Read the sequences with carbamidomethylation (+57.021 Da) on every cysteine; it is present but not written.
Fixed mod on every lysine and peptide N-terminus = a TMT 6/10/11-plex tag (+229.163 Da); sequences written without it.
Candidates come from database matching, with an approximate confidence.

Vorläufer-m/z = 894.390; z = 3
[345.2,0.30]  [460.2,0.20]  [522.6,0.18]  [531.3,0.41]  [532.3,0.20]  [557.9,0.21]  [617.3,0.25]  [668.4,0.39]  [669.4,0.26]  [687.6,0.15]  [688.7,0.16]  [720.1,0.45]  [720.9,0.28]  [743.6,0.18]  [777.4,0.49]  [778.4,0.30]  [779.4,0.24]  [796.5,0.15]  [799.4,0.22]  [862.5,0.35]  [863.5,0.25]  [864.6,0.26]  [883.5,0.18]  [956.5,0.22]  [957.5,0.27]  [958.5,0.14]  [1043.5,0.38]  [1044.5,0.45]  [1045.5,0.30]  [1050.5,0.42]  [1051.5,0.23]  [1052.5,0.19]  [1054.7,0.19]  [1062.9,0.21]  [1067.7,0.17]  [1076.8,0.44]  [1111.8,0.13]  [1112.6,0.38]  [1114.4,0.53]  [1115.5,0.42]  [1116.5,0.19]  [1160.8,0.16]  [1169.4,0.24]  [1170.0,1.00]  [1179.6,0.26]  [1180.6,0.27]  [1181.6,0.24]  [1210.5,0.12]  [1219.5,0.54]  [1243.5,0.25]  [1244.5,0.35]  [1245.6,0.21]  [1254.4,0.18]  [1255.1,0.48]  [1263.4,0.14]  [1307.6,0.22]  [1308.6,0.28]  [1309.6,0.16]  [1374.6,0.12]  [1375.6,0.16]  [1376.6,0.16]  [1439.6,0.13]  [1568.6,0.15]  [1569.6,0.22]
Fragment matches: 345.2 y3+ | 460.2 y4+ | 531.3 y5+ | 557.9 y10++ | 617.3 b3+ | 668.4 y6+ | 777.4 b4+ | 796.5 y7+ | 956.5 y8+ | 1043.5 y9+ | 1050.5 b6+ | 1051.5 b6+ 13C | 1111.8 b16++ | 1114.4 y10+ | 1115.5 y10+ 13C | 1169.4 y19++ or b17++ | 1179.6 b7+ | 1243.5 y11+ | 1254.4 b19++ | 1307.6 b8+ | 1374.6 y12+
Top hit: NLCCLCEQMEASCQHADVAR [99%]
Chemical formula: C102[13C]4H174N33[15N]O37S5; Protein match: Fanconi anemia group A protein (FANCA, O15360); Taxon: Homo sapiens; Observed mass: 2680.148 Da

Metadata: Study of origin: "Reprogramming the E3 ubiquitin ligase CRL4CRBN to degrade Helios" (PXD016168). The sample analysed here came from Homo sapiens. The sample was digested using trypsin. MS2 spectra: CID, acquired on Orbitrap Fusion Lumos. Expect fragment mass errors of up to 0.5 m/z.